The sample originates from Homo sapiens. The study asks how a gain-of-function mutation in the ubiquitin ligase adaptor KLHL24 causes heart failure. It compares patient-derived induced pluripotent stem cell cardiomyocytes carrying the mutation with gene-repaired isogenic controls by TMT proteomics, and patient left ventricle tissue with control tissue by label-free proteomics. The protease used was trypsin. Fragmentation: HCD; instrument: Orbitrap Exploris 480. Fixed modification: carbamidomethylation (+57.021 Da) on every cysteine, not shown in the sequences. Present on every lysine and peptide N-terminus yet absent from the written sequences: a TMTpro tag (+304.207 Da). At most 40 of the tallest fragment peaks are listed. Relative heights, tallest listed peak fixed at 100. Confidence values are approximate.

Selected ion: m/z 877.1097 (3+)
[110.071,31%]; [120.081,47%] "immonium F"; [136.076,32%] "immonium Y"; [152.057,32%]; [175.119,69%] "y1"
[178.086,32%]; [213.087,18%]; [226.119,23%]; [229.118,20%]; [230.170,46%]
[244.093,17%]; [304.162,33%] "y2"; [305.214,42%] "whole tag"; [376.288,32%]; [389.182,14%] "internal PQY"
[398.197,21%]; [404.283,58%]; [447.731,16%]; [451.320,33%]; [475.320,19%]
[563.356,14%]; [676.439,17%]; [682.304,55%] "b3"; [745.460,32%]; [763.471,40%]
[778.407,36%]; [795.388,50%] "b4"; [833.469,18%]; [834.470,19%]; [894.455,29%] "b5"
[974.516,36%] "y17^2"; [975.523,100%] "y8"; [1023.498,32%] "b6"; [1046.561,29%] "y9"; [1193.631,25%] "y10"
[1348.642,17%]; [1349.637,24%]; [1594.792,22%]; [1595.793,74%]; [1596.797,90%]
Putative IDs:
* DM(+15.99)DLVEVNEAFAPQYLAVER | 90%
Modifications: oxidation on M2; Intensity explained: 43%; Bonds covered: 9 of 19; Observed mass: 2628.307 Da; Residues the ladder does not order: D1-D3, V7-A10, P13-V18